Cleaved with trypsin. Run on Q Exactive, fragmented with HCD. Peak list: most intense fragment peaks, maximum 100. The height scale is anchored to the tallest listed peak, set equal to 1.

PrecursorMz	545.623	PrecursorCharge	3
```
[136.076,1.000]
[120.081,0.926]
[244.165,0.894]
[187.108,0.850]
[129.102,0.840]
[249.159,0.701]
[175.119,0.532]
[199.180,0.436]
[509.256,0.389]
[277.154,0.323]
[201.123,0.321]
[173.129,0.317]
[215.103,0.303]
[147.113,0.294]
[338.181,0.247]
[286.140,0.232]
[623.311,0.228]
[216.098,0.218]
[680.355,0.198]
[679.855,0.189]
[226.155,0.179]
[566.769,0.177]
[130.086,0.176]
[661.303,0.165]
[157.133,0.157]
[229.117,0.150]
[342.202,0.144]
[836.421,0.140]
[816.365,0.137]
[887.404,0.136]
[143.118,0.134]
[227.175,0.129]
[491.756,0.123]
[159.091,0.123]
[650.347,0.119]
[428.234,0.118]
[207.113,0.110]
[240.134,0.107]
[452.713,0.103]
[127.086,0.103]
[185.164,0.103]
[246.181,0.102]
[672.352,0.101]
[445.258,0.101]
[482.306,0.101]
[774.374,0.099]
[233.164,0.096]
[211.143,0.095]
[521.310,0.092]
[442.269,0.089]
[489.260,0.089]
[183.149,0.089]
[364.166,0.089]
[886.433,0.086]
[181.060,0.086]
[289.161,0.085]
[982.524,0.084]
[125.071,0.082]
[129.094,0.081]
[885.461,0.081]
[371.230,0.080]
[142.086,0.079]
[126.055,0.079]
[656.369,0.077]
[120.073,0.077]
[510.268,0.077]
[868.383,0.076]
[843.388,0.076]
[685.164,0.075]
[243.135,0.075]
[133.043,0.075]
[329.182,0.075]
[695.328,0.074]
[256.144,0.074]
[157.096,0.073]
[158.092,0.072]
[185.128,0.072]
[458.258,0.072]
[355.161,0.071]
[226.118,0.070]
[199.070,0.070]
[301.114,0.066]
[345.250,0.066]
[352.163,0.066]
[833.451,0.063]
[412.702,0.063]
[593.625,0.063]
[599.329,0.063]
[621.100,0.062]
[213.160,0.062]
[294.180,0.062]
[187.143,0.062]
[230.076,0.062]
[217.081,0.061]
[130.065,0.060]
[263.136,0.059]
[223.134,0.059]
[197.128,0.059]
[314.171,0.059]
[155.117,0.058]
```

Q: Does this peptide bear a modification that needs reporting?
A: The answer is no.

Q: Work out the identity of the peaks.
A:
mz,ion
175.119,y1 +R
445.258,y3 +NR
223.134,y3²⁺
452.713,y8²⁺
509.256,y9²⁺ +L
566.769,y10²⁺ +D
623.311,y11²⁺ +I
679.855,y12²⁺ +L
277.154,b2 +LY
158.092,y1-NH3
428.234,y3-NH3
816.365,y7-NH3
249.159,a2
216.098,AGS internal
329.182,LAGS internal
342.202,LID internal
136.076,immonium Y
680.355,y12²⁺+i

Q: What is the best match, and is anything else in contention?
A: LYLIDLAGSEDNRR
Estimated confidence: confident

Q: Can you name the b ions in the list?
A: b2.

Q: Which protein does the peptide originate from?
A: Kinesin-like protein KIF22 (KIF22, Q14807), residues 270 to 283.

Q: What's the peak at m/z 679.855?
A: At m/z 679.855 the ion is y12²⁺, which denotes the last 12 residues (LIDLAGSEDNRR), charge 2+.

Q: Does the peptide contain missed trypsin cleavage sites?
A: 1 missed, following R13.